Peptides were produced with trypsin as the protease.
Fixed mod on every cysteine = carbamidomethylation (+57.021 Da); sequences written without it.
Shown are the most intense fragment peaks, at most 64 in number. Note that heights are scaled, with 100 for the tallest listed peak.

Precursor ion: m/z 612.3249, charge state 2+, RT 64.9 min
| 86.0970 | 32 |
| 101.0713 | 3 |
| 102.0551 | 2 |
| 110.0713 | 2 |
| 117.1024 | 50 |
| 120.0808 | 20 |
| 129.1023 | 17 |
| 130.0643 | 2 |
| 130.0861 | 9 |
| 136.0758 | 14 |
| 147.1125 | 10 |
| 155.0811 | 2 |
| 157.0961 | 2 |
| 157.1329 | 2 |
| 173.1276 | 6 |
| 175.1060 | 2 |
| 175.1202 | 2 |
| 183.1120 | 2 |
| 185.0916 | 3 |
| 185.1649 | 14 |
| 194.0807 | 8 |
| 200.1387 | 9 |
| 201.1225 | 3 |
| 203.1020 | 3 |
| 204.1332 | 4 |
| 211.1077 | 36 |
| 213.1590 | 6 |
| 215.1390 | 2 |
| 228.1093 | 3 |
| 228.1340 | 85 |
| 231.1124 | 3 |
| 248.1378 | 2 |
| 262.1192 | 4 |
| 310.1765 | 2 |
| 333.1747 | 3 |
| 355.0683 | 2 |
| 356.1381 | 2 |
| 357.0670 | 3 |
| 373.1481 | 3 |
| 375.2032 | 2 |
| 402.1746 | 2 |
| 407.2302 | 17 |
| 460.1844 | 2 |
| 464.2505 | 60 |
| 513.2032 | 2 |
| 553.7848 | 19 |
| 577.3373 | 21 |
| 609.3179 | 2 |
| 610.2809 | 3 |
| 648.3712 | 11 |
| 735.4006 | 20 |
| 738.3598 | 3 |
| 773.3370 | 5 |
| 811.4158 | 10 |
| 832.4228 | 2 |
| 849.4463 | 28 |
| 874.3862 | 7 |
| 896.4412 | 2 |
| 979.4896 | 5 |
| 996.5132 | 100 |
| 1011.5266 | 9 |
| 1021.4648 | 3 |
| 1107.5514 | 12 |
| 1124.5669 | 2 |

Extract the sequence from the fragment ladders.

The 2+ precursor at m/z 612.3249 corresponds to a neutral mass of 1222.635 Da.

y series from the C-terminal end, starting value H2O + H+ (19.018):
y1 147.1125: +128.0947 = K
y2 310.1765: +163.0640 = Y
y3 407.2302: +97.0537 = P
y4 464.2505: +57.0203 = G
y5 577.3373: +113.0868 = L/I
y6 648.3712: +71.0339 = A
y7 735.4006: +87.0294 = S
y8 849.4463: +114.0457 = N
y9 996.5132: +147.0669 = F
y10 1124.5669: +128.0537 = Q
MH+ - last y ion: 99.08 = V

b ladder, read from the N-terminal end, beginning with a proton (1.007):
b2 228.1340: +227.1267 = a gap (could be A + R, or L/I + N, or Q + V, in either order)
b3 375.2032: +147.0692 = F

VQFNSAIGPYK is the matched peptide, and its calculated mass is 1222.635 Da. Caveat: nothing in these steps tells L from I.

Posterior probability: 99%
Identified fragments: 147.11 [y1+], 310.18 [y2+], 407.23 [y3+], 464.25 [y4+], 577.34 [y5+], 648.37 [y6+], 735.40 [y7+], 849.45 [y8+], 996.51 [y9+], 1124.57 [y10+], 228.13 [b2+], 375.20 [b3+], 129.10 [y1-H2O+], 130.09 [y1-NH3+], 832.42 [y8-NH3+], 979.49 [y9-NH3+], 1107.55 [y10-NH3+], 553.78 [y10-H2O++], 211.11 [b2-NH3+], 200.14 [a2+], 155.08 [int GP], 262.12 [int FN], 86.10 [immonium L/I], 101.07 [immonium Q], 120.08 [immonium F], 136.08 [immonium Y]